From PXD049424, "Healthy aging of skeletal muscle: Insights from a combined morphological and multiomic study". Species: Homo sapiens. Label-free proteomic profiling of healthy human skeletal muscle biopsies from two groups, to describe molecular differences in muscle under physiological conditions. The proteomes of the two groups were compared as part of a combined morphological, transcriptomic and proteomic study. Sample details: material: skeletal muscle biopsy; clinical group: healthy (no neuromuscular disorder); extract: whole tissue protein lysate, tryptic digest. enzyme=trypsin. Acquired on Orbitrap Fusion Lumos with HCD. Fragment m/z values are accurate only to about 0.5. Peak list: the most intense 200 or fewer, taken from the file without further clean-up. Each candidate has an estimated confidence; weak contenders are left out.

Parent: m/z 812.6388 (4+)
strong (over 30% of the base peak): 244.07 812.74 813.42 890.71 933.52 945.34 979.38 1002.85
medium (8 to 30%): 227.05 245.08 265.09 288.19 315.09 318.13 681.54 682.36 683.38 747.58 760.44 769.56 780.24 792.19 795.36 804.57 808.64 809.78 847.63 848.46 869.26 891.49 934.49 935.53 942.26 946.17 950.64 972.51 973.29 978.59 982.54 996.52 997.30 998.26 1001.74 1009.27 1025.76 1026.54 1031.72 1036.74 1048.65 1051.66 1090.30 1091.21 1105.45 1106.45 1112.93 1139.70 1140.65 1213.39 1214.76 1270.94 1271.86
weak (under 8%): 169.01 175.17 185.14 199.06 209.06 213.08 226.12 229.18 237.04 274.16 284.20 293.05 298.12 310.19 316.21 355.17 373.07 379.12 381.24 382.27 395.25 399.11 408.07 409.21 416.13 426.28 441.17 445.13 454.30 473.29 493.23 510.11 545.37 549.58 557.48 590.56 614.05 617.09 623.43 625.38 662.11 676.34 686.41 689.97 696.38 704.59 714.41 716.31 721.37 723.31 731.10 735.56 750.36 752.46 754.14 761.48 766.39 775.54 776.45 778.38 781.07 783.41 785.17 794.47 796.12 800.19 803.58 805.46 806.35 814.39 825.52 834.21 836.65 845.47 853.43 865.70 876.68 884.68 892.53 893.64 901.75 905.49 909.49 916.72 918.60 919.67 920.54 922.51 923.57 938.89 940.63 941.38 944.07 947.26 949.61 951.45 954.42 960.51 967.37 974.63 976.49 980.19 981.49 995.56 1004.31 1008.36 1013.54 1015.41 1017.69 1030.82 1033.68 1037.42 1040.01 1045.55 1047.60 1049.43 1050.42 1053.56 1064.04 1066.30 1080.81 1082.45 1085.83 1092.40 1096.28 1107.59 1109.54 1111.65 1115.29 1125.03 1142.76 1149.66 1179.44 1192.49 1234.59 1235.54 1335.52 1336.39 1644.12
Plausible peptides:
* DQATYEDFVEGLRVFDKEGN[Deamidated]GTVMGAELR (confidence 95%)
Modified residues: deamidation on N20; Mass error: +3.7 ppm; Intensity explained: 18%; Cleavages seen: 16 of 28; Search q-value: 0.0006; Protein: Myosin light chain 1/3, skeletal muscle isoform (MYL1, P05976); Location: 125-153; Organism: Homo sapiens; Neutral mass: 3246.526 Da; Order not shown by the fragments: D1-Q2, E6-D7, E10-L12, R13-K17, G19-N20, G21-T22, G25-E27
Annotation:
m/z 175.17: y1
m/z 288.19: y2
m/z 545.37: y5
m/z 676.34: y6
m/z 775.54: y7
m/z 933.52: y9
m/z 1105.45: y11
m/z 1234.59: y12
m/z 940.63: y17 2+
m/z 1090.30: y20 2+
m/z 1139.70: y21 2+
m/z 1213.39: y22 2+
m/z 890.71: y24 3+
m/z 244.07: b2
m/z 315.09: b3
m/z 416.13: b4
m/z 227.05: b2-NH3
m/z 298.12: b3-NH3
m/z 399.11: b4-NH3
m/z 934.49: y9 iso1
m/z 1106.45: y11 iso1
m/z 1235.54: y12 iso1